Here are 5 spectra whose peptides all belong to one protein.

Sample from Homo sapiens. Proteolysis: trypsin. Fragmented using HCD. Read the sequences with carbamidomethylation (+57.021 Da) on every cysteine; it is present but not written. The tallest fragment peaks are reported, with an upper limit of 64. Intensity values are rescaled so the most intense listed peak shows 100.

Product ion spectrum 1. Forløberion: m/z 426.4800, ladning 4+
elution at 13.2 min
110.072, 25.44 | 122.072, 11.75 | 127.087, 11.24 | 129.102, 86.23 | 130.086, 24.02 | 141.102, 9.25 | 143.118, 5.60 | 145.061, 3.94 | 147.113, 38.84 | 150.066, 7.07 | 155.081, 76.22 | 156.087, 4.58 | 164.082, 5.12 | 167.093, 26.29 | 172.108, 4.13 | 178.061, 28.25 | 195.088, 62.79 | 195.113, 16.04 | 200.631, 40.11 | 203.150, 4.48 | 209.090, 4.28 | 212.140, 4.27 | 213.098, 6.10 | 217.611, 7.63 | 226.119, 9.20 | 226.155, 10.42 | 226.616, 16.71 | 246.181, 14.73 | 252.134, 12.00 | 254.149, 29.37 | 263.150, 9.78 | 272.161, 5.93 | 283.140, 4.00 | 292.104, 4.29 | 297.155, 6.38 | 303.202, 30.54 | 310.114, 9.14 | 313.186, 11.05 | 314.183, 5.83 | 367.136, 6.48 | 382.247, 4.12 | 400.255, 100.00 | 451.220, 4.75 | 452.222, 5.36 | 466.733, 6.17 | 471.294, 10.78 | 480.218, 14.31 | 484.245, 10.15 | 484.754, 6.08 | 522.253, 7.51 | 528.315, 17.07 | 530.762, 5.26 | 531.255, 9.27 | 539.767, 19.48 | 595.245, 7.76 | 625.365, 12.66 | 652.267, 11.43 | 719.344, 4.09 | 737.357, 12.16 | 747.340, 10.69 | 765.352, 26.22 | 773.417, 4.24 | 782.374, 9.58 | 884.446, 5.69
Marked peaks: 147.113 -> y(1) +K, 246.181 -> y(2) +V, 303.202 -> y(3) +G, 400.255 -> y(4) +P, 200.631 -> y(4)(2+), 471.294 -> y(5) +A, 528.315 -> y(6) +G, 625.365 -> y(7) +P, 313.186 -> y(7)(2+), 195.088 -> b(2) +GH, 310.114 -> b(3) +N(deam), 367.136 -> b(4) +G, 480.218 -> b(5) +L, 595.245 -> b(6) +D, 652.267 -> b(7) +G, 765.352 -> b(8) +L, 539.767 -> b(11)(2+) +KGQ, 129.102 -> y(1)-H2O, 130.086 -> y(1)-NH3, 382.247 -> y(4)-H2O, 292.104 -> b(3)-H2O, 747.340 -> b(8)-H2O, 466.733 -> b(10)-H2O(2+), 530.762 -> b(11)-H2O(2+), 531.255 -> b(11)-NH3(2+), 167.093 -> a(2), 452.222 -> a(5), 737.357 -> a(8), 127.087 -> int. PG-CO, 155.081 -> int. PG, 226.119 -> int. QP, 254.149 -> int. PGV, 283.140 -> int. GQP, 314.183 -> int. KGQ, 110.072 -> imm H, 156.087 -> int. PG+i
Ranked matches: {"GHN(deam)GLDGLKGQPGAPGVK": "90%"}

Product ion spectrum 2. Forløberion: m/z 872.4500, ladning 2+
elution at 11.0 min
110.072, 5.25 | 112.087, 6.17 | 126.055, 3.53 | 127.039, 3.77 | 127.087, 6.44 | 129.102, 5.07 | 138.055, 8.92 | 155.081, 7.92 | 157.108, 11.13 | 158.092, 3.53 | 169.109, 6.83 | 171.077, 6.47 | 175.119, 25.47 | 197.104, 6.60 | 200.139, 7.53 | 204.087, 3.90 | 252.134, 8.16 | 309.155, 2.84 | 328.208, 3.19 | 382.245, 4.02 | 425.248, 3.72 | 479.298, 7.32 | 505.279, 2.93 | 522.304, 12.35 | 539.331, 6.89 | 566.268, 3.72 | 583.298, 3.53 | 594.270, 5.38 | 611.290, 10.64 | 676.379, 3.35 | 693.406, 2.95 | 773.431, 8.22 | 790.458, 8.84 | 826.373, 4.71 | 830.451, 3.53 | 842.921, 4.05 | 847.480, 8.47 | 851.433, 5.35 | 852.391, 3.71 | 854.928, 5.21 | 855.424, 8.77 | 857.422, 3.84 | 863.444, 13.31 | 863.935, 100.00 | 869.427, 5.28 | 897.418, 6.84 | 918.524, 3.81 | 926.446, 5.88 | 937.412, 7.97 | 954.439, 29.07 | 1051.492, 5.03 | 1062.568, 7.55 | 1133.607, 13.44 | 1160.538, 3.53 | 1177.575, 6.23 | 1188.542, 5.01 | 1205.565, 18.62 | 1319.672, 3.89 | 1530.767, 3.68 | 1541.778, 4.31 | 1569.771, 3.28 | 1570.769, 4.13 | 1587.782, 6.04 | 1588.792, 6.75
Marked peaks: 175.119 -> y(1) +R, 539.331 -> y(5), 693.406 -> y(7) +PG, 790.458 -> y(8) +P, 847.480 -> y(9) +G, 918.524 -> y(10) +A, 1062.568 -> y(12) +GS, 1133.607 -> y(13) +A, 1319.672 -> y(15) +GE, 1530.767 -> y(17) +PN, 1587.782 -> y(18) +G, 611.290 -> b(6), 826.373 -> b(9) +AGS, 897.418 -> b(10) +A, 954.439 -> b(11) +G, 1051.492 -> b(12) +P, 1205.565 -> b(14) +PG, 1569.771 -> b(18), 157.108 -> y(1)-H2O, 158.092 -> y(1)-NH3, 425.248 -> y(4)-NH3, 522.304 -> y(5)-NH3, 676.379 -> y(7)-NH3, 773.431 -> y(8)-NH3, 830.451 -> y(9)-NH3, 1570.769 -> y(18)-NH3, 197.104 -> b(2)-NH3, 937.412 -> b(11)-NH3, 566.268 -> b(13)-NH3(2+), 1188.542 -> b(14)-NH3, 583.298 -> a(6), 869.427 -> a(10), 926.446 -> a(11), 1177.575 -> a(14), 1541.778 -> a(18), 863.444 -> precursor-H2O(2+), 863.935 -> precursor-NH3(2+), 127.087 -> int. GP-CO, 155.081 -> int. GP, 252.134 -> int. GPP, 309.155 -> int. GPPG, 112.087 -> imm R-NH3, 1588.792 -> y(18)+i
Ranked matches: {"RGPNGEAGSAGPPGPPGLR": "99%"}

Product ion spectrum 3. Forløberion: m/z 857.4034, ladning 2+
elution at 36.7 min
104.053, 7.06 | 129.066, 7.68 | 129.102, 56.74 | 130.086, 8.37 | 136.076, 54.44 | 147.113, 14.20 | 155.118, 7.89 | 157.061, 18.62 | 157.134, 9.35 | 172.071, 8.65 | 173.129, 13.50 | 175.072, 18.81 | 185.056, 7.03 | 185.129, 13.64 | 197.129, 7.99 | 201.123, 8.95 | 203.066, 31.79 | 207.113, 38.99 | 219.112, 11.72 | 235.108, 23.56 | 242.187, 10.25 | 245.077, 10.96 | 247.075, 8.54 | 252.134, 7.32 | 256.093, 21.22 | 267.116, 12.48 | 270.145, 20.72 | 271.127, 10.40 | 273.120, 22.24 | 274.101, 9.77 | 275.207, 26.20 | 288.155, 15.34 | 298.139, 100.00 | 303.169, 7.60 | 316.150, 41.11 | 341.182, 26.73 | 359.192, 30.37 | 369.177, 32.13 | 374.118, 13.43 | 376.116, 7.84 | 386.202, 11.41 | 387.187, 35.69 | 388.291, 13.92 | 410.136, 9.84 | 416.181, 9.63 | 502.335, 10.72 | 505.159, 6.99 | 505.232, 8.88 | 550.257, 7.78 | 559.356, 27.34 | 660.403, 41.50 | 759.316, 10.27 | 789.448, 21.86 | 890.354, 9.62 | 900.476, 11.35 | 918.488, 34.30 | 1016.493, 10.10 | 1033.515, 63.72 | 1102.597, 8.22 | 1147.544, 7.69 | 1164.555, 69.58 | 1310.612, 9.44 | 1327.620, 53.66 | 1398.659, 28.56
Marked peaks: 147.113 -> y(1) +K, 275.207 -> y(2) +K, 388.291 -> y(3) +L, 502.335 -> y(4) +N, 559.356 -> y(5) +G, 660.403 -> y(6) +T, 789.448 -> y(7) +E, 918.488 -> y(8) +E, 1033.515 -> y(9) +D, 1164.555 -> y(10) +M, 1327.620 -> y(11) +Y, 1398.659 -> y(12) +A, 203.066 -> b(2) +N(deam)S, 316.150 -> b(3) +I, 387.187 -> b(4) +A, 129.102 -> y(1)-H2O, 130.086 -> y(1)-NH3, 900.476 -> y(8)-H2O, 1016.493 -> y(9)-NH3, 185.056 -> b(2)-H2O, 298.139 -> b(3)-H2O, 369.177 -> b(4)-H2O, 175.072 -> a(2), 288.155 -> a(3), 359.192 -> a(4), 157.134 -> int. IA-CO, 172.071 -> int. GN, 173.129 -> int. SI-CO, 185.129 -> int. IA, 201.123 -> int. SI, 207.113 -> int. AY-CO, 235.108 -> int. AY, 242.187 -> int. LK, 245.077 -> int. DE, 247.075 -> int. MD, 273.120 -> int. TGN, 374.118 -> int. DEE, 376.116 -> int. MDE, 386.202 -> int. TGNL, 410.136 -> int. YMD, 505.159 -> int. MDEE, 104.053 -> imm M, 136.076 -> imm Y
Ranked matches: {"N(deam)SIAYMDEETGNLKK": "99%"}

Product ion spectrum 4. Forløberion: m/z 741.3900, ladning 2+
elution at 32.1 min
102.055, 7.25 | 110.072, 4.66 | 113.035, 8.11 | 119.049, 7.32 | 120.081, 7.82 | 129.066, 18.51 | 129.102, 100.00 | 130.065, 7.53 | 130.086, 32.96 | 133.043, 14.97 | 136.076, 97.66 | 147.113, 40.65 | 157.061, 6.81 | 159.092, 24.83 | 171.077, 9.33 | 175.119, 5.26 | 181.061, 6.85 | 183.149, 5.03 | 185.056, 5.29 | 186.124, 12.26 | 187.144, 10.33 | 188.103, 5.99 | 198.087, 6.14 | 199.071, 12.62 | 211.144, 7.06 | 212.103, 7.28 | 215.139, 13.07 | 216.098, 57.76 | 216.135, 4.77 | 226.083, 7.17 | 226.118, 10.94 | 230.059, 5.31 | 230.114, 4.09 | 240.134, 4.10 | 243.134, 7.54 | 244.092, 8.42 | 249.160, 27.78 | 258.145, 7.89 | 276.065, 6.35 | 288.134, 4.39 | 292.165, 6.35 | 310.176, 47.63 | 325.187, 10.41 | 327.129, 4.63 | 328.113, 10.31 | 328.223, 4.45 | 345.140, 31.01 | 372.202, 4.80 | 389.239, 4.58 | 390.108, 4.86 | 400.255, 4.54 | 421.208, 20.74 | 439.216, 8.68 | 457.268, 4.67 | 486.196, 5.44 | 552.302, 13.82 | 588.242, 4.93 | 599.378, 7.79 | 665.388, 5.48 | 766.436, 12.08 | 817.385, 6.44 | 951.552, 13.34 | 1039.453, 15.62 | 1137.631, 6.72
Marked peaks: 147.113 -> y(1) +K, 310.176 -> y(2) +Y, 439.216 -> y(3) +E, 552.302 -> y(4) +I, 665.388 -> y(5) +I, 766.436 -> y(6) +T, 951.552 -> y(8) +GK, 1137.631 -> y(9) +W, 216.098 -> b(2) +TN, 345.140 -> b(3) +E, 588.242 -> b(5) +WG, 817.385 -> b(7) +KT, 129.102 -> y(1)-H2O, 130.086 -> y(1)-NH3, 292.165 -> y(2)-H2O, 421.208 -> y(3)-H2O, 198.087 -> b(2)-H2O, 199.071 -> b(2)-NH3, 327.129 -> b(3)-H2O, 328.113 -> b(3)-NH3, 188.103 -> a(2), 186.124 -> int. GK, 187.144 -> int. TI-CO, 215.139 -> int. TI, 226.083 -> int. NE-H2O, 243.134 -> int. IE, 244.092 -> int. NE, 328.223 -> int. TII, 372.202 -> int. WGK, 400.255 -> int. GKTI, 457.268 -> int. TIIE, 102.055 -> imm E, 136.076 -> imm Y, 159.092 -> imm W
Ranked matches: {"TNEWGKTIIEYK": "90%"}

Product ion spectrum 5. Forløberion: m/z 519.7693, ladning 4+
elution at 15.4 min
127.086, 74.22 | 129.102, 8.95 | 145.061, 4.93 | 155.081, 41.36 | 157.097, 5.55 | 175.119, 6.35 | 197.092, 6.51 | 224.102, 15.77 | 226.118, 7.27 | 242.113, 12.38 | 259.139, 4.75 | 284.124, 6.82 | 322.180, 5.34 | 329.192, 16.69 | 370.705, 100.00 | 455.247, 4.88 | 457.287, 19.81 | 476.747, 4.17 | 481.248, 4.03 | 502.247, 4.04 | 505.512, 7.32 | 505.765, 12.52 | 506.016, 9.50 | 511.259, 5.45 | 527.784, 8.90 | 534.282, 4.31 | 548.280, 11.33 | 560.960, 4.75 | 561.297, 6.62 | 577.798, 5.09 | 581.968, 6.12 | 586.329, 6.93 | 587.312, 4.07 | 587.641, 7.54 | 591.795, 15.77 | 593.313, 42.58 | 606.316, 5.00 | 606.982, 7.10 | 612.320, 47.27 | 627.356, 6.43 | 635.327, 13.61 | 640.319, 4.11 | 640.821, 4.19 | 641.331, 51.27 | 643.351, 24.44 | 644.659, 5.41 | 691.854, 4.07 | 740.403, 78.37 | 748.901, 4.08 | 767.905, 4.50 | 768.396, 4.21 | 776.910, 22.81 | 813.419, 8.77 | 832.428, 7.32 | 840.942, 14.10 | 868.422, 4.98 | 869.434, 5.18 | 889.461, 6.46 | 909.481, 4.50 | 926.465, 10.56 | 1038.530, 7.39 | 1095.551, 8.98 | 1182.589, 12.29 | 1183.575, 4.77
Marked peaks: 175.119 -> y(1) +R, 329.192 -> y(3) +GP, 457.287 -> y(4) +K, 586.329 -> y(5) +E, 643.351 -> y(6) +G, 322.180 -> y(6)(2+), 740.403 -> y(7) +P, 370.705 -> y(7)(2+), 926.465 -> y(9) +GE, 527.784 -> y(10)(2+) +K, 691.854 -> y(13)(2+) +RGD, 776.910 -> y(15)(2+) +GI, 840.942 -> y(16)(2+) +Q, 560.960 -> y(16)(3+), 889.461 -> y(17)(2+) +P, 593.313 -> y(17)(3+), 612.320 -> y(18)(3+) +G, 641.331 -> y(19)(3+) +S, 481.248 -> y(19)(4+), 505.512 -> y(20)(4+) +P, 155.081 -> b(2) +GP, 242.113 -> b(3) +S, 767.905 -> y(15)-H2O(2+), 768.396 -> y(15)-NH3(2+), 224.102 -> b(3)-H2O, 127.086 -> a(2), 1038.530 -> precursor(2+), 145.061 -> int. SG, 226.118 -> int. PQ, 284.124 -> int. GEP, 505.765 -> y(20)(4+)+i, 506.016 -> y(20)(4+)+2i, 561.297 -> y(16)(3+)+i
Ranked matches: {"GPSGPQGIRGDKGEPGEKGPR": "99%"}

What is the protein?
Collagen alpha-2(I) chain (COL1A2, P08123).

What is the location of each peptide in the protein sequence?
GHNGLDGLKGQPGAPGVK (181-198), RGPNGEAGSAGPPGPPGLR (381-399), GPSGPQGIRGDKGEPGEKGPR (997-1017), NSIAYMDEETGNLKK (1274-1288), TNEWGKTIIEYK (1321-1332).

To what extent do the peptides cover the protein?
6% (85 of 1366 residues).